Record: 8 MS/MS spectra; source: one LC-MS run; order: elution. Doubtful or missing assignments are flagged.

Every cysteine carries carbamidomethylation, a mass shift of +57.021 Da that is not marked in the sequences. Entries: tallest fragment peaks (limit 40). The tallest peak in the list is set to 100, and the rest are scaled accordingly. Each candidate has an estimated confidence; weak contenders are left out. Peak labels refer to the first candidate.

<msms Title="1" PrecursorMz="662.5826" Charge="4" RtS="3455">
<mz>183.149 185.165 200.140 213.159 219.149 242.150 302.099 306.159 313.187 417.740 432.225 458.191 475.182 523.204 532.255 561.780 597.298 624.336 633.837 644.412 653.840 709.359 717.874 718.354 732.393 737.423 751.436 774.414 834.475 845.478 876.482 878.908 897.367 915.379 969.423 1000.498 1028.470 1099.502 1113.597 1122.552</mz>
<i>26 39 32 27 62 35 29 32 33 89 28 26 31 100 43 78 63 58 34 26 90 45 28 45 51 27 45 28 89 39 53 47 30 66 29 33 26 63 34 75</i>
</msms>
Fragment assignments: 242.150 -> IQ internal, 302.099 -> GED internal, 306.159 -> y2, 313.187 -> AIQ internal, 458.191 -> b9++, 532.255 -> y4, 561.780 -> y9++, 597.298 -> y10++, 653.840 -> y11++, 709.359 -> y12-NH3++, 717.874 -> y12++, 774.414 -> y13++, 897.367 -> b9-H2O, 915.379 -> b9, 1028.470 -> b10, 1099.502 -> b11, 1122.552 -> y9
Top hit: GDRPTGEDSIAIQLAPVAHWPEMR selected as M+1 (very likely, 90%)

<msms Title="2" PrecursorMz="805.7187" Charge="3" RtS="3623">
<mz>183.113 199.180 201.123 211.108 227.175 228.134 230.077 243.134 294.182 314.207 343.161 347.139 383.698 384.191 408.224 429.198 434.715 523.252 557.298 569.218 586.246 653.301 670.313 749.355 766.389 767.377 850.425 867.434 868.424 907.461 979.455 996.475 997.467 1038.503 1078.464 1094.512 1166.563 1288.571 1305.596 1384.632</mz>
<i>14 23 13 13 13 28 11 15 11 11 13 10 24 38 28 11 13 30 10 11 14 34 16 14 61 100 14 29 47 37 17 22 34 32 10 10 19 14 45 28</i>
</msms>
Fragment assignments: 211.108 -> b2-NH3, 228.134 -> b2, 230.077 -> ND internal, 243.134 -> LE internal, 294.182 -> y2, 343.161 -> b3, 384.191 -> y6++, 408.224 -> y3, 429.198 -> LEAD internal, 434.715 -> y7++, 523.252 -> y4, 569.218 -> b5-NH3, 586.246 -> b5, 653.301 -> b11++, 670.313 -> y5, 767.377 -> y6, 868.424 -> y7, 979.455 -> y8-H2O, 997.467 -> y8, 1094.512 -> y18++, 1288.571 -> b11-NH3, 1305.596 -> b11
Top hit: LNDNEYKLEADIETPFN(deam)NFK (very likely, 95%)

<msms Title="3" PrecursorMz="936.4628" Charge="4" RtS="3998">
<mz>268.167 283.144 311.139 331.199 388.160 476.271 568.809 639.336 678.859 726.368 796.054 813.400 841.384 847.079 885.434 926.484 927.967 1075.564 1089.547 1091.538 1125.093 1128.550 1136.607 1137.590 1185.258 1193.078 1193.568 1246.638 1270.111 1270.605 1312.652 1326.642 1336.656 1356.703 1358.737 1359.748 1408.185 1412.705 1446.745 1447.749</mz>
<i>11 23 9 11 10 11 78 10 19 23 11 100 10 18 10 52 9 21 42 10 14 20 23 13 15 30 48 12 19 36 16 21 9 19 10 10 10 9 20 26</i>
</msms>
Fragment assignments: 268.167 -> PGL internal, 476.271 -> y4, 639.336 -> y5, 678.859 -> y12++, 726.368 -> y6, 813.400 -> y7, 847.079 -> b23+++, 926.484 -> y8, 927.967 -> b17++, 1089.547 -> y9, 1128.550 -> b11, 1193.078 -> b21++, 1270.111 -> b23++, 1270.605 -> b23++ iso1, 1326.642 -> b24++, 1356.703 -> y12, 1408.185 -> b25++
Top hit: TSGLNFNSHIGESLFHLHTYEPGLYISSYSLEK selected as M+2 (very likely, 90%)

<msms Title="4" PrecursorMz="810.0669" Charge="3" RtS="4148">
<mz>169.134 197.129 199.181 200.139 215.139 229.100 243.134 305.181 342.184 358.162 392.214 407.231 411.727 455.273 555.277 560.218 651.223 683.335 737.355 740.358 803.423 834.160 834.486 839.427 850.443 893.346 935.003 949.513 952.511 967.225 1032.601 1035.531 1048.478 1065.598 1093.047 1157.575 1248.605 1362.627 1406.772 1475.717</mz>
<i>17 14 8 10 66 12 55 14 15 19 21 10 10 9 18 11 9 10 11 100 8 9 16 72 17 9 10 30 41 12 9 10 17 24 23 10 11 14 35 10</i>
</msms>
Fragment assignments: 200.139 -> AK internal, 215.139 -> a2, 229.100 -> PM internal, 243.134 -> b2, 305.181 -> y3, 342.184 -> PMI internal, 358.162 -> b3, 392.214 -> y4, 555.277 -> y5, 560.218 -> b5, 683.335 -> y6, 740.358 -> y7, 839.427 -> y8, 893.346 -> b8, 952.511 -> y9, 1035.531 -> y19++, 1065.598 -> y10, 1093.047 -> y20++, 1157.575 -> y21++, 1362.627 -> b12, 1406.772 -> y13, 1475.717 -> b13
Top hit: LEDSDFDAKPMILLVGQYSTGK selected as M+1 (very likely, 90%)

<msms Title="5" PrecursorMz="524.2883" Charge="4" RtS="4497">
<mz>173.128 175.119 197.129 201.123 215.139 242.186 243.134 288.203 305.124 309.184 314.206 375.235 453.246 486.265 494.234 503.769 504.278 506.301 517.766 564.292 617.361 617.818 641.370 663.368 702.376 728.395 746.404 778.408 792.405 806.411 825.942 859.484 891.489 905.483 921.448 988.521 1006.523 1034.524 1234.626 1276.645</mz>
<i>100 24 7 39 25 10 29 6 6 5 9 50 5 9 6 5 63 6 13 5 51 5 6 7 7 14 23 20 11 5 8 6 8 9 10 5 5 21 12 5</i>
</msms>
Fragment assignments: 173.128 -> a2, 175.119 -> y1, 201.123 -> b2, 215.139 -> LE-CO internal, 243.134 -> LE internal, 288.203 -> y2, 309.184 -> y5++, 314.206 -> b3, 375.235 -> y3, 486.265 -> y4-H2O, 494.234 -> HQVE internal, 503.769 -> b9++, 504.278 -> y4, 617.361 -> y5, 617.818 -> b11++, 728.395 -> y6-H2O, 746.404 -> y6, 825.942 -> y14++, 859.484 -> y7, 988.521 -> y8, 1006.523 -> b9, 1234.626 -> b11
Top hit: SILEANLHQVEIELESIR selected as M+1 (near certain, 99%)

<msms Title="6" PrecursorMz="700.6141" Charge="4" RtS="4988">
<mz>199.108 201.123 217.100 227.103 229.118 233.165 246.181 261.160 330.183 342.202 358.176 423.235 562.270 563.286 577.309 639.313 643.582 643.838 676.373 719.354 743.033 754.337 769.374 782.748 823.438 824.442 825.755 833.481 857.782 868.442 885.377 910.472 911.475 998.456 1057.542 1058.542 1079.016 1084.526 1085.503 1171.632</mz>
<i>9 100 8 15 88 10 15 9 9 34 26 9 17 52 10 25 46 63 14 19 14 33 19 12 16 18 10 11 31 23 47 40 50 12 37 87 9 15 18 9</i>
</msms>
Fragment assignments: 201.123 -> a2, 229.118 -> b2, 246.181 -> y2, 639.313 -> PEINAN internal, 643.582 -> y23++++, 643.838 -> y23++++ iso1, 857.782 -> y23+++, 910.472 -> y16++, 1079.016 -> b19++
Top hit: DIPEINANLAPIRNDLPDFINAVVK and a calcium ion in place of two protons (+37.947 Da), position not fixed by the fragments (long shot, 35%) or anything else (likely, 65%)

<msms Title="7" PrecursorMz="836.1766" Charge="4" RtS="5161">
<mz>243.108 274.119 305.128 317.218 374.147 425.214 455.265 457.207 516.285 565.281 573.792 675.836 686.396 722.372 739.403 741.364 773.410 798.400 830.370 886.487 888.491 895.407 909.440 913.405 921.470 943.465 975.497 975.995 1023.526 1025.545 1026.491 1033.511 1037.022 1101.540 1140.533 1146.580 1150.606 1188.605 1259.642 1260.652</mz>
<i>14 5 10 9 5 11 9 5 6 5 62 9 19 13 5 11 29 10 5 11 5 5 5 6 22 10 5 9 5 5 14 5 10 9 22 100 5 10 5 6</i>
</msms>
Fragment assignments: 243.108 -> NQ internal, 317.218 -> y3, 374.147 -> NQM internal, 425.214 -> PQAQ internal, 455.265 -> PLML internal, 457.207 -> b8++, 565.281 -> y10-NH3++, 573.792 -> y10++, 675.836 -> b12++, 722.372 -> y6, 741.364 -> b13++, 895.407 -> b8-H2O, 913.405 -> b8, 921.470 -> y8, 975.497 -> b17++, 975.995 -> b17++ iso1, 1026.491 -> b9, 1140.533 -> b10, 1146.580 -> y10, 1259.642 -> y11, 1260.652 -> y11 iso1
Top hit: KMPDNPETINPLMLINQMLPQAQFEEIGK selected as M+2 (very likely, 90%)

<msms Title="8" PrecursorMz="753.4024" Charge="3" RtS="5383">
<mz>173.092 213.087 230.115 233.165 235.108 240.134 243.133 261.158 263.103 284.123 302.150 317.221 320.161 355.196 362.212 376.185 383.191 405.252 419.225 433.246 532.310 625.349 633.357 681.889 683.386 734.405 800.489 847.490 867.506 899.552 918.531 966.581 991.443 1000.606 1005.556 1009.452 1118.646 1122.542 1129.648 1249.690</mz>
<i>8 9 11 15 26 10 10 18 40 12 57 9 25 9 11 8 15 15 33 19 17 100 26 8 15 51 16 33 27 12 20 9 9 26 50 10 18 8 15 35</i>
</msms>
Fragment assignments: 173.092 -> b2, 261.158 -> y2, 302.150 -> b3-H2O, 320.161 -> b3, 405.252 -> a4, 419.225 -> y4, 433.246 -> b4, 532.310 -> y5, 633.357 -> y6, 734.405 -> y7, 847.490 -> y8, 918.531 -> y9, 1005.556 -> y10, 1118.646 -> y11, 1122.542 -> b11-H2O
Top hit: ATFIFGDTSSLLSALTTLGTNK (likely, 75%) or anything else (long shot, 25%)

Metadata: The biological source of the sample is Psylliodes chrysocephalus. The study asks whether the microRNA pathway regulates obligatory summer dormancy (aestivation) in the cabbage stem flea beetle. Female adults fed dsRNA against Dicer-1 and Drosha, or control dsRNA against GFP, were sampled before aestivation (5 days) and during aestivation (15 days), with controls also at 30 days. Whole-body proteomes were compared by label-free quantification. The sample: material: whole body, adult females (pool of 4). The protein sample was treated with trypsin for digestion. Instrument = Q Exactive; fragmentation = HCD.